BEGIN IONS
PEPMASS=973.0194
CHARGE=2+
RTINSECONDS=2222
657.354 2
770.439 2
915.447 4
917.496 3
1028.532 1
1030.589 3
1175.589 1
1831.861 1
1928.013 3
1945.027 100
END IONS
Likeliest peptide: LKENTAIFLPENGLEEK
Match confidence: probable
PTMs: none
Formula: C87H141N21O29
Theoretical neutral mass: 1944.0204 Da
Matched intensity: 97%
Cleavages seen: 4 of 16
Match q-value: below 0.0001
Protein match: Tyrosine--tRNA ligase (SAMN05444388_104199, A0A1M5MKE5)
Residues: 7-23
Observed mass: 1944.024 Da
Residues whose order the peaks leave open: L1-A6, P10-K17
Fragment annotation: 657.354: b6 | 770.439: b7 | 915.447: y8 | 917.496: b8 | 1028.532: y9 | 1030.589: b9 | 1175.589: y10 | 1945.027: prec

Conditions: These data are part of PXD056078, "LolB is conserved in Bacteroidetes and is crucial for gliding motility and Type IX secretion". The origin of the sample is Flavobacterium johnsoniae. enzyme=trypsin. Analysis was carried out on timsTOF Pro.